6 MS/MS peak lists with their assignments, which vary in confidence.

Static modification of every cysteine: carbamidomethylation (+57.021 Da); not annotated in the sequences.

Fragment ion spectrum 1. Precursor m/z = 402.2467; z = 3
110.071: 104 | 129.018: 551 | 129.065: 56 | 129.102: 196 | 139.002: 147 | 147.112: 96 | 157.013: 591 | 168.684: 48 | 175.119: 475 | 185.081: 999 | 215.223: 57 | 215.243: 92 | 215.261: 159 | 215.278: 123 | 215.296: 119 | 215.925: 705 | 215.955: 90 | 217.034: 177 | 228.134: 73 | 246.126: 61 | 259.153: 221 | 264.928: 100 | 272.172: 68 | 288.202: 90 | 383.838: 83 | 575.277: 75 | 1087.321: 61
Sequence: unknown

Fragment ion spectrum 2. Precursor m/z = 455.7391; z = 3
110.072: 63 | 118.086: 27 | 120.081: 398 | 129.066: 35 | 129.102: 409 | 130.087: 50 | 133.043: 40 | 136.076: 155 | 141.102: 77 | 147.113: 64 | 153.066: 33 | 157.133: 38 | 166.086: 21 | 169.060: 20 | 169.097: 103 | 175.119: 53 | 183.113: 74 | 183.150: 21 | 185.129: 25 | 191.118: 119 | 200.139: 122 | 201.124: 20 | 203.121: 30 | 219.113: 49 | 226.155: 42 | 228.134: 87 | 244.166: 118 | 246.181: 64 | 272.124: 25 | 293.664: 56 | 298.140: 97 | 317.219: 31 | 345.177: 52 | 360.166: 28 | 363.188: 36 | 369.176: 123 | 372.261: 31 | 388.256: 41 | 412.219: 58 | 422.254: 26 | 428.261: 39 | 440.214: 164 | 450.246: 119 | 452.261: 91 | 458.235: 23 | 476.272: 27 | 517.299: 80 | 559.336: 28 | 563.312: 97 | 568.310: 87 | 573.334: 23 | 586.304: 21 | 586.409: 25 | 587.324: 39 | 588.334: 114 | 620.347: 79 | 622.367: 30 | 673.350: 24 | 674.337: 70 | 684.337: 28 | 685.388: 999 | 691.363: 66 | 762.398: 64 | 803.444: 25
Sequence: unassigned

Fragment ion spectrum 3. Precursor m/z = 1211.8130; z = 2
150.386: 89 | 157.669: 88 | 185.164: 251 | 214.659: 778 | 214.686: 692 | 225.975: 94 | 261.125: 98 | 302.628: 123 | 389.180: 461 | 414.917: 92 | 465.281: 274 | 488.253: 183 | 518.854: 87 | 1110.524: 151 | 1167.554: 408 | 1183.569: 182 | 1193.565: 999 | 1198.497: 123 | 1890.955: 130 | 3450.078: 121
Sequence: unassigned

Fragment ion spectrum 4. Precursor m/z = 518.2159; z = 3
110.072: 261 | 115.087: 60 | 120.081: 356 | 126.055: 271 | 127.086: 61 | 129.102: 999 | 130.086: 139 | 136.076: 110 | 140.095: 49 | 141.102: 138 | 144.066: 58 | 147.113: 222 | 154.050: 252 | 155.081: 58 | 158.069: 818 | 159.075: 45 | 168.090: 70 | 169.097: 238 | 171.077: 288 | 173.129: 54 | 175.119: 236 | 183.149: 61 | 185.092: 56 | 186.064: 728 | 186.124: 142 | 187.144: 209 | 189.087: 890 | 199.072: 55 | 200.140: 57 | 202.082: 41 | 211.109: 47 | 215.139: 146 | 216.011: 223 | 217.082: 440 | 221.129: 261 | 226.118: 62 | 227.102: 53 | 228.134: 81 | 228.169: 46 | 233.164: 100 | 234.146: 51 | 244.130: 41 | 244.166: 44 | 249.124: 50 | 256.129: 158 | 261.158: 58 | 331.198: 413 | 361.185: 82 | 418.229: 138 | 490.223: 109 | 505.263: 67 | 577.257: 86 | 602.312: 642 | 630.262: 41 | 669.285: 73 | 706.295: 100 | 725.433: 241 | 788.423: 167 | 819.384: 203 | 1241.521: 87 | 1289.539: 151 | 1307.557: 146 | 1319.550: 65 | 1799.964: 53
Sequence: no reliable match

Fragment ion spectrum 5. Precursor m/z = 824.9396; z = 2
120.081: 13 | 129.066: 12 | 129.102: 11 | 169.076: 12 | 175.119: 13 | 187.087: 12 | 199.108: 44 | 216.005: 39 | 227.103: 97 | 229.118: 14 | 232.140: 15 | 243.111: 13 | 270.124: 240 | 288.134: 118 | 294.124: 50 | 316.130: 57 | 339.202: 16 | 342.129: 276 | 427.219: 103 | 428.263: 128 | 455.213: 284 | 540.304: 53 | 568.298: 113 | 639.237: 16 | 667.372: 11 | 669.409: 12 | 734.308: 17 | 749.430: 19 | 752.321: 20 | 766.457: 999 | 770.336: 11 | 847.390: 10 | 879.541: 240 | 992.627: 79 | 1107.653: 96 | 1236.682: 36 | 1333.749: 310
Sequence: unknown

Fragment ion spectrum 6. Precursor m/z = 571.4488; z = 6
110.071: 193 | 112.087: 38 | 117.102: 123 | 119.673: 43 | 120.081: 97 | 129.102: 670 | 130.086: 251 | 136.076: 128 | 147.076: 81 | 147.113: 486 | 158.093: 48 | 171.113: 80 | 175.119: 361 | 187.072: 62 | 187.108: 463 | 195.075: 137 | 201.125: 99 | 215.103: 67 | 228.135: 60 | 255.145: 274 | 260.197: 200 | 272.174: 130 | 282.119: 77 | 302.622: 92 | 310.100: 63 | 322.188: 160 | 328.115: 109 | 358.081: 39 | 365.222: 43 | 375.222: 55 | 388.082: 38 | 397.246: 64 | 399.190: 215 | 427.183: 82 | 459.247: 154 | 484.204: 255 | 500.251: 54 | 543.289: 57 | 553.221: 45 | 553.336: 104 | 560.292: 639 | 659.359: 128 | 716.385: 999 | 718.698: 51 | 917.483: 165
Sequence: unassigned

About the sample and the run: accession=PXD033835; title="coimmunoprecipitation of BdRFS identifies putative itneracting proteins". The specimen is from Brachypodium distachyon. Co-IP eluates run briefly on 12.5% SDS-PAGE, excised as single band, reduced, alkylated, in-gel trypsin digested; nanoLC on C18 PepMap 25 cm, 30 min gradient; Q Exactive HF-X top-15 DDA with HCD. Proteins were subjected to digestion with trypsin. Note that fragments of known charge are reported as if singly charged.